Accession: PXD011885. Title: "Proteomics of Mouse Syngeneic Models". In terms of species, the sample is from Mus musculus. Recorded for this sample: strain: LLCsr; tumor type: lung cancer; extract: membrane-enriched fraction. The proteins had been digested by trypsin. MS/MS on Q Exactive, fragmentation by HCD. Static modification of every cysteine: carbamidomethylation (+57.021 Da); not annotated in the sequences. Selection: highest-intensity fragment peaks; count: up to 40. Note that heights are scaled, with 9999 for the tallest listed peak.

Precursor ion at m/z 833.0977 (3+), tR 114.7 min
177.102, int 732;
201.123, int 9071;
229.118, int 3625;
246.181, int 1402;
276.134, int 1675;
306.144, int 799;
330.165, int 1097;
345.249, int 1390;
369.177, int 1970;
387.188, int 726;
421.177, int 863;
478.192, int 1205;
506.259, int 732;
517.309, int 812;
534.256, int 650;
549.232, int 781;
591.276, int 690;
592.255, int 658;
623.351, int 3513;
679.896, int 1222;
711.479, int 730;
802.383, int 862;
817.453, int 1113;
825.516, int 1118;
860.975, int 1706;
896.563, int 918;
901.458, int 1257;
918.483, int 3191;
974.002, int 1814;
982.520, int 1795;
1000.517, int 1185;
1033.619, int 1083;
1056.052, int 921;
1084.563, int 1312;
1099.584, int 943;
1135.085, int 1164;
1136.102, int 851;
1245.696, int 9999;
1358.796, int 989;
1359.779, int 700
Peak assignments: 246.18 [y2], 345.25 [y3], 711.48 [y7], 825.52 [y8], 896.56 [y9], 1033.62 [y10], 517.31 [y10++], 1245.70 [y12], 623.35 [y12++], 1358.80 [y13], 679.90 [y13++], 817.45 [y15++], 860.98 [y16++], 918.48 [y17++], 982.52 [y18++], 1056.05 [y19++], 1084.56 [y20++], 1135.09 [y21++], 229.12 [b2], 330.17 [b3], 387.19 [b4], 534.26 [b5], 974.00 [y18-NH3++], 369.18 [b4-H2O], 201.12 [a2], 506.26 [a5], 276.13 [int FQ], 306.14 [int TGF], 478.19 [int FQDS]
Suggested sequence: DITGFQDSFQIPDHANGPLVVVK 99%
Mods: none
Calculated mass: 2496.2649 Da
Precursor error: +2.6 ppm
Bond coverage: 15 of 22
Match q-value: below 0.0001
Source protein: Proliferation marker protein Ki-67 (Mki67, E9PVX6)
Protein's organism: Mus musculus
Stretches of unproven order: D1-I2, F9-Q10, P12-D13, G17-V20, V22-K23